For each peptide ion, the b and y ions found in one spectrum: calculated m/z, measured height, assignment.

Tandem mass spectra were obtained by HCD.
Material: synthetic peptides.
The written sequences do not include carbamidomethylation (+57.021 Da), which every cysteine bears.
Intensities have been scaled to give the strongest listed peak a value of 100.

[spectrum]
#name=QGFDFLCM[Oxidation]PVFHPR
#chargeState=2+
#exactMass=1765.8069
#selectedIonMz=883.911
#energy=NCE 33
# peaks
175.119: 22 <y1>, 186.087: 16 <b2>, 272.172: 87 <y2>, 333.156: 14 <b3>,
409.231: 45 <y3>, 448.183: 16 <b4>, 530.247: 4 <y8^2>, 556.299: 29 <y4>,
586.789: 3 <y9^2>, 595.251: 3 <b5>, 655.367: 5 <y5>, 660.323: 4 <y10^2>,
708.335: 4 <b6>, 752.420: 100 <y6>, 899.456: 19 <y7>, 1059.486: 31 <y8>,
1172.570: 13 <y9>, 1319.639: 4 <y10>, 1434.666: 4 <y11>

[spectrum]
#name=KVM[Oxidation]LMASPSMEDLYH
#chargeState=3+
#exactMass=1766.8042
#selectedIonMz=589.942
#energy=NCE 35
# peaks
156.077: 100 <y1>, 228.171: 3 <b2>, 319.140: 18 <y2>, 375.206: 4 <b3>,
432.224: 6 <y3>, 488.290: 11 <b4>, 496.213: 11 <y8^2>, 547.251: 9 <y4>,
619.331: 8 <b5>, 676.294: 9 <y5>, 690.368: 10 <b6>, 777.400: 12 <b7>,
807.334: 10 <y6>, 894.366: 12 <y7>, 961.485: 2 <b9>, 991.419: 5 <y8>

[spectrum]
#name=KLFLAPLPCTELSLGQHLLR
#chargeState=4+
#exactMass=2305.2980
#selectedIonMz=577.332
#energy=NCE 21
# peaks
175.119: 1 <y1>, 242.186: 1 <b2>, 287.192: 1 <b5^2>, 288.203: 1 <y2>,
335.718: 21 <b6^2>, 362.217: 1 <y6^2>, 392.260: 3 <b7^2>, 401.287: 1 <y3>,
418.759: 1 <y7^2>, 422.910: 1 <y11^3>, 440.786: 2 <b8^2>, 462.275: 3 <y8^2>,
502.339: 3 <b4>, 508.605: 100 <y13^3>, 518.817: 6 <y9^2>, 520.802: 2 <b9^2>,
538.346: 1 <y4>, 546.299: 1 <y14^3>, 571.326: 2 <b10^2>, 573.376: 24 <b5>,
578.650: 6 <y15^3>, 583.338: 5 <y10^2>, 602.329: 5 <y16^3>, 633.862: 13 <y11^2>,
635.847: 1 <b11^2>, 670.429: 7 <b6>, 713.877: 9 <y12^2>, 723.426: 1 <y6>,
762.404: 66 <y13^2>, 783.513: 34 <b7>, 818.946: 1 <y14^2>, 836.510: 1 <y7>,
867.472: 1 <y15^2>, 923.542: 1 <y8>, 1036.626: 1 <y9>, 1040.596: 1 <b9>

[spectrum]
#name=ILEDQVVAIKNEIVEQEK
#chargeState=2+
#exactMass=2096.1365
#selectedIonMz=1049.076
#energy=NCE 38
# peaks
147.113: 20 <y1>, 227.175: 100 <b2>, 276.155: 32 <y2>, 356.218: 28 <b3>,
404.214: 25 <y3>, 471.245: 44 <b4>, 533.257: 68 <y4>, 599.304: 41 <b5>,
632.325: 73 <y5>, 698.372: 26 <b6>, 745.409: 30 <y6>, 797.440: 5 <b7>,
868.477: 22 <b8>, 874.452: 25 <y7>, 981.562: 5 <b9>, 988.495: 44 <y8>,
1116.589: 57 <y9>, 1223.699: 5 <b11>, 1229.674: 31 <y10>, 1300.711: 55 <y11>,
1352.742: 10 <b12>, 1399.779: 35 <y12>, 1498.848: 6 <y13>

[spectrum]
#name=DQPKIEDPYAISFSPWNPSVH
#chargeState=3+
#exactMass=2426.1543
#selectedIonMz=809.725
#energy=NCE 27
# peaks
156.077: 60 <y1>, 244.093: 27 <b2>, 418.706: 39 <y7^2>, 439.230: 46 <y4>,
462.222: 40 <y8^2>, 462.227: 40 <b8^2>, 543.759: 30 <b9^2>, 553.273: 16 <y5>,
579.272: 59 <y10^2>, 579.277: 59 <b10^2>, 635.814: 18 <y11^2>, 635.819: 18 <b11^2>,
679.335: 24 <b12^2>, 711.367: 11 <b6>, 739.352: 13 <y6>, 796.386: 10 <b14^2>,
826.394: 24 <b7>, 836.405: 100 <y7>, 923.426: 83 <y16^2>, 923.437: 83 <y8>,
923.447: 83 <b8>, 1070.505: 29 <y9>, 1086.510: 18 <b9>, 1157.537: 82 <y10>,
1157.547: 82 <b10>, 1270.621: 11 <y11>, 1270.631: 11 <b11>

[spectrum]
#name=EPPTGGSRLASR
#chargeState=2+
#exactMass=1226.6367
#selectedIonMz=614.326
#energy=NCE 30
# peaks
175.119: 3 <y1>, 227.103: 1 <b2>, 262.151: 1 <y2>, 446.272: 1 <y4>,
483.754: 1 <b10^2>, 501.278: 3 <y10^2>, 549.804: 100 <y11^2>, 1001.549: 1 <y10>,
1053.532: 1 <b11>

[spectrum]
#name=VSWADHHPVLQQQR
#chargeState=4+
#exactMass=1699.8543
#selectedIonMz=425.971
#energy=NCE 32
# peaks
175.119: 47 <y1>, 187.108: 29 <b2>, 303.178: 59 <y2>, 336.693: 3 <y5^2>,
417.188: 12 <b7^2>, 431.236: 100 <y3>, 434.754: 10 <y7^2>, 444.224: 2 <b4>,
465.714: 40 <b8^2>, 503.283: 12 <y8^2>, 505.592: 2 <y12^3>, 515.249: 40 <b9^2>,
534.603: 3 <y13^3>, 559.295: 49 <y4>, 571.791: 21 <b10^2>, 629.326: 17 <y10^2>,
635.820: 6 <b11^2>, 664.845: 24 <y11^2>, 672.379: 46 <y5>, 696.310: 6 <b6>,
757.884: 2 <y12^2>, 771.447: 10 <y6>, 833.369: 31 <b7>, 868.500: 65 <y7>,
930.422: 6 <b8>, 1005.559: 8 <y8>, 1029.490: 2 <b9>, 1142.574: 2 <b10>